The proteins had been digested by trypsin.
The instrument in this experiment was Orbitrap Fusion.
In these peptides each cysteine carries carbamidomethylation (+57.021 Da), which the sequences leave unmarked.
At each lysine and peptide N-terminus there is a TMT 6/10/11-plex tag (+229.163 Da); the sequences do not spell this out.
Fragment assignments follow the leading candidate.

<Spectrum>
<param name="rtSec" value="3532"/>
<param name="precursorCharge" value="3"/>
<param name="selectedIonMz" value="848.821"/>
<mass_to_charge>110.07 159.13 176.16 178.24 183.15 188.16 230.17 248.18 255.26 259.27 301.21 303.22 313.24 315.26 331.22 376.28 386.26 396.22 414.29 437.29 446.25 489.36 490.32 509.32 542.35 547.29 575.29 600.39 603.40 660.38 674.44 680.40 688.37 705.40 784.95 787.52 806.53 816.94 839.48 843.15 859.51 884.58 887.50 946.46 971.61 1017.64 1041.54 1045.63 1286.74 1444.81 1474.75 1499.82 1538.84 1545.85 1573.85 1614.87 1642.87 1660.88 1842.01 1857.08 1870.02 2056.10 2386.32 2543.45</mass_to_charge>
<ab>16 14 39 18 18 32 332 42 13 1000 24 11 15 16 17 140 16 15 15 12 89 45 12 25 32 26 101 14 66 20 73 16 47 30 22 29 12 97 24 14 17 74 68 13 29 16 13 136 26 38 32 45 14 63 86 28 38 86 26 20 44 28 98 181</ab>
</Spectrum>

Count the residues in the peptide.
The peptide is 18 residues long.

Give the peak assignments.
- intact tag, 230.17
- a1, 303.22
- b1, 331.22
- y1, 376.28
- internal PLAN, 396.22
- b2, 446.25
- y2, 489.36
- internal KPS, 542.35
- a3, 547.29
- b3, 575.29
- internal EIK, 600.39
- y3, 603.40
- a4, 660.38
- y4, 674.44
- b4, 688.37
- y5, 787.52
- p-NH3+++, 843.15
- y6, 884.58
- y7, 971.61
- a5, 1017.64
- b5, 1045.63
- b8, 1286.74
- b10, 1444.81
- y13, 1499.82
- a11, 1545.85
- b11, 1573.85
- b12-H2O, 1642.87
- b12, 1660.88
- y14, 1857.08
- b16, 2056.10

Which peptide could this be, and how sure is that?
{"TDEIKPSGTGESPLANIK": "very high, 99%"}

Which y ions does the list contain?
y1, y2, y3, y4, y5, y6, y7, y13 and y14.